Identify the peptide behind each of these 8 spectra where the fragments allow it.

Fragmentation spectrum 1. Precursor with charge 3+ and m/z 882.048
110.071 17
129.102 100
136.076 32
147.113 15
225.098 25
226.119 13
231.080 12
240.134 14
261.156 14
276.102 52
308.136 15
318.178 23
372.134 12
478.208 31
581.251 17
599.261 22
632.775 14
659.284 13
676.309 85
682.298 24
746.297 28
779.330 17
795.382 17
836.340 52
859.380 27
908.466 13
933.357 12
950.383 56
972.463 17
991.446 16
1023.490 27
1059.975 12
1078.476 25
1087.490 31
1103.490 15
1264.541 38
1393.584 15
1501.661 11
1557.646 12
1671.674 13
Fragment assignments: 147.113: y1 | 261.156: y2 | 318.178: y3 | 478.208: y4 | 676.309: y6 | 836.340: y7 | 950.383: y8 | 1078.476: y9 | 1264.541: y11 | 632.775: y11(2+) | 1393.584: y12 | 1671.674: y14 | 276.102: b3 | 599.261: b6 | 746.297: b7 | 859.380: b8 | 972.463: b9 | 1087.490: b10 | 129.102: y1-H2O | 659.284: y6-NH3 | 933.357: y8-NH3 | 581.251: b6-H2O | 682.298: b7-CH4SO | 795.382: b8-CH4SO | 908.466: b9-CH4SO | 1023.490: b10-CH4SO | 1501.661: b14-CH4SO | 225.098: int. SH | 372.134: int. SHM[+15.9949] | 110.071: H immonium | 136.076: Y immonium
Peptide: SGMVSHM[+15.9949]IIDYEGEKNC[+57.0215]PTC[+57.0215]GNK selected as M+1
Conf.: 0.99
Other contenders: -
Modifications: oxidation on M7, carbamidomethylation on C17 and carbamidomethylation on C20
Order taken from the database: S1-M3, V4-H6, G13-E14, P18-T19

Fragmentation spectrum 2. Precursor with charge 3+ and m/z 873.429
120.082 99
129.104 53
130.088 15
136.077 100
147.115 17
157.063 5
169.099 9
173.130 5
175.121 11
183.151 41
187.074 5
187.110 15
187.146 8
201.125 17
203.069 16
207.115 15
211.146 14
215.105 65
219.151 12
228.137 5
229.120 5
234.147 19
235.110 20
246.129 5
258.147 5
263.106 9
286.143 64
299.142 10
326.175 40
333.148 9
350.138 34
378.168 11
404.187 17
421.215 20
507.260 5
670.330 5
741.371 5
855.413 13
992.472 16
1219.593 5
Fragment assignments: no assignments
Peptide: no reliable match

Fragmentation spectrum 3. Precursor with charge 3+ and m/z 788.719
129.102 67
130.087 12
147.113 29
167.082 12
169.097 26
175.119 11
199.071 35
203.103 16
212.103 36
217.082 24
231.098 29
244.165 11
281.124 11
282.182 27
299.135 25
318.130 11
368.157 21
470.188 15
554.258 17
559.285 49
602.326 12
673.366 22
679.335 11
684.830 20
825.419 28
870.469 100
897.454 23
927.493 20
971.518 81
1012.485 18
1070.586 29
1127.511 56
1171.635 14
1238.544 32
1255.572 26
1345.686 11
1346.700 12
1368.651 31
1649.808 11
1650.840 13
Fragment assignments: no assignments
Peptide: none found

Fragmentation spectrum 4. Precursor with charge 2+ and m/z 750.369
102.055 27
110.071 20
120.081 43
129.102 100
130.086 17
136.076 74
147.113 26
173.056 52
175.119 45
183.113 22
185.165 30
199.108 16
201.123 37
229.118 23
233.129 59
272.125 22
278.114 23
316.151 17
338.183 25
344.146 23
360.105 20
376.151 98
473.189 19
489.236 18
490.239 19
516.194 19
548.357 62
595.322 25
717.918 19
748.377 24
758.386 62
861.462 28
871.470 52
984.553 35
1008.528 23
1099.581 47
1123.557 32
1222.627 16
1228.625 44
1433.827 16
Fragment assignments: 175.119: y1 | 338.183: y2 | 595.322: y4 | 758.386: y5 | 871.470: y6 | 984.553: y7 | 1099.581: y8 | 1228.625: y9 | 344.146: int. VED | 102.055: E immonium | 136.076: Y immonium
Peptide: [+42.0106]-EVEDLLYKEYR selected as M+1
Conf.: 0.90
Other contenders: -
Modifications: acetylation on the N-terminus
Order taken from the database: E1-V2, K8-E9

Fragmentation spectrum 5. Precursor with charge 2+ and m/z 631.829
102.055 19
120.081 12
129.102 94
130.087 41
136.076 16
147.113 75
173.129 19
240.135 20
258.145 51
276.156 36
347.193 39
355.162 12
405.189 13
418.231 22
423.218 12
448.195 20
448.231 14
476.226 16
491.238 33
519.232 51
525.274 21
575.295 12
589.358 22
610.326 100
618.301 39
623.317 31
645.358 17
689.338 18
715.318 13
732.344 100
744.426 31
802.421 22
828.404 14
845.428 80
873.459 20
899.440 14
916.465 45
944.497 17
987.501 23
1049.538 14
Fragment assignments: no assignments
Peptide: not identified

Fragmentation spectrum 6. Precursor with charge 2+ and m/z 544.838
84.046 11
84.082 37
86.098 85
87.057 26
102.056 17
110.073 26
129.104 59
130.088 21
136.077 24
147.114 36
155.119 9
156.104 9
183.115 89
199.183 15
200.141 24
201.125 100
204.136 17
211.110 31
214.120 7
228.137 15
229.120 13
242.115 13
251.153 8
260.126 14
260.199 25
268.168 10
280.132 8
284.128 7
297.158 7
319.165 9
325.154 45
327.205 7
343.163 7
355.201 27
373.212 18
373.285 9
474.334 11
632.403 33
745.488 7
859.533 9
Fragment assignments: no assignments
Peptide: unknown

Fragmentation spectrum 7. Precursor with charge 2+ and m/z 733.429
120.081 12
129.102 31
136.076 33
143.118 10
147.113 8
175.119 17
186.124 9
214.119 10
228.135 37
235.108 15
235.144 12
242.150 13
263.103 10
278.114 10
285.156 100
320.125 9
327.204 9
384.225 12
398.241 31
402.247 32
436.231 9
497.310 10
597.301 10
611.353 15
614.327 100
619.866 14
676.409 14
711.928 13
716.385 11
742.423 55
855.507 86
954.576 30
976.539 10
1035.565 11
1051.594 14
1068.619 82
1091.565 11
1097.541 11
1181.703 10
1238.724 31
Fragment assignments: 175.119: y1 | 402.247: y3 | 614.327: y5 | 742.423: y6 | 855.507: y7 | 954.576: y8 | 1068.619: y9 | 1181.703: y10 | 1238.724: y11 | 619.866: y11(2+) | 676.409: y12(2+) | 597.301: y5-NH3 | 1051.594: y9-NH3 | 611.353: y11-NH3(2+) | 186.124: int. NV-CO | 214.119: int. NV | 228.135: int. IN | 285.156: int. GIN | 327.204: int. INV | 384.225: int. GINV | 398.241: int. IGIN
Peptide: [+42.0106]-AIGINVLKPDINR selected as M+1
Conf.: 0.99
Other contenders: -
Modifications: acetylation on the N-terminus
Order taken from the database: P9-D10, I11-N12

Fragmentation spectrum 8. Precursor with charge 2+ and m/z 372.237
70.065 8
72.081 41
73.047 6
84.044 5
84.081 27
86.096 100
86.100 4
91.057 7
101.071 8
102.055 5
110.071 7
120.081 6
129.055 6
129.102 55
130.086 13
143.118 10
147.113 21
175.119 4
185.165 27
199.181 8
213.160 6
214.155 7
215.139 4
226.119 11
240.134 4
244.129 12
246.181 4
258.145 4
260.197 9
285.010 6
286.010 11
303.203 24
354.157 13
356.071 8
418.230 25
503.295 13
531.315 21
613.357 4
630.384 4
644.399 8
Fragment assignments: 147.113: y1 | 246.181: y2 | 303.203: y3 | 531.315: y5 | 630.384: y6 | 213.160: b2 | 129.102: y1-H2O | 130.086: y1-NH3 | 613.357: y6-NH3 | 185.165: a2 | 72.081: V immonium | 84.081: K-NH3 immonium | 86.096: L/I immonium
Peptide: IVN[+0.9840]LGVK
Conf.: 0.98
Other contenders: -
Modifications: deamidation on N3
Order taken from the database: N3-L4

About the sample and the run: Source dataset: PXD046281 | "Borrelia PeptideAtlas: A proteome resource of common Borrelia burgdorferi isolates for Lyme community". Organism(s): Borreliella burgdorferi.